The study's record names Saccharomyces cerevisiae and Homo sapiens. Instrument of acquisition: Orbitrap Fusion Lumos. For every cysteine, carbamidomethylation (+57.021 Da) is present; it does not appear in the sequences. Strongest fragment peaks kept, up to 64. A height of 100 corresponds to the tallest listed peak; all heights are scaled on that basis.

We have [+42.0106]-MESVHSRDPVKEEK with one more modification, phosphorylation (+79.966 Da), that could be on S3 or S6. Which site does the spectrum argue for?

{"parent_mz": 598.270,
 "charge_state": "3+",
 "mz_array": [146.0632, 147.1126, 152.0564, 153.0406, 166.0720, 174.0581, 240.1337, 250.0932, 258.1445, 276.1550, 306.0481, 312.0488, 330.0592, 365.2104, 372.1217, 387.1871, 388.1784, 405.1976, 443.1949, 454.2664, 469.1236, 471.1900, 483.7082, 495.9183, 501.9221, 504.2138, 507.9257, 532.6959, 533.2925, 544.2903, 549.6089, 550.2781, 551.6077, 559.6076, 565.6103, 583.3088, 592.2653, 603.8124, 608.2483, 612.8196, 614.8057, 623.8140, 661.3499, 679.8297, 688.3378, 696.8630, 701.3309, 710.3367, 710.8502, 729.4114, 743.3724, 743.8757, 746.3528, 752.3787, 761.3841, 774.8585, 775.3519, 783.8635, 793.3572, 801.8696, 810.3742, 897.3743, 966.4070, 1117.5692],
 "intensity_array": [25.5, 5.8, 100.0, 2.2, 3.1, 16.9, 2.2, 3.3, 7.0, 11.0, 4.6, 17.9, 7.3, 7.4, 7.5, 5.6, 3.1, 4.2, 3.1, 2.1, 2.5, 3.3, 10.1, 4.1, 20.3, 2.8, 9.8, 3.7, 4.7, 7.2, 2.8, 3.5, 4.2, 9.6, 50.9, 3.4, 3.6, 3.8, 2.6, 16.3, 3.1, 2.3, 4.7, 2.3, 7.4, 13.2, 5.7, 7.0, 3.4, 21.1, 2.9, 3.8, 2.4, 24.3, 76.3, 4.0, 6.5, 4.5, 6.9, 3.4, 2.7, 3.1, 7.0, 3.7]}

The site is S3, that is, [+42.0106]-MES[+79.9663]VHSRDPVKEEK. The fragment evidence, y9^2 at 544.2903 and y10^2 at 612.8196, agrees with S3 but not with S6.

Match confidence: 99%
Fragment matches:
- 146.0632: a1
- 147.1126: y1
- 174.0581: b1
- 258.1445: y2-H2O
- 276.1550: y2
- 365.2104: y6^2
- 372.1217: b3-H3PO4
- 387.1871: y3-H2O
- 405.1976: y3
- 454.2664: internal PVKE
- 471.1900: b4-H3PO4
- 483.7082: b8-H3PO4^2
- 532.6959: b8^2
- 533.2925: y4
- 544.2903: y9^2
- 565.6103: p-H3PO4^3
- 583.3088: internal PVKEE
- 592.2653: p-H2O^3
- 603.8124: y10-H2O^2
- 608.2483: b5-H3PO4
- 612.8196: y10^2
- 696.8630: y12-H3PO4^2
- 710.3367: b12-H3PO4^2
- 710.8502: b12-H3PO4^2 M+1
- 729.4114: y6
- 761.3841: y13-H3PO4^2
- 774.8585: b13-H3PO4^2
- 775.3519: b13-H3PO4^2 M+1
- 810.3742: y13^2
- 966.4070: b8-H3PO4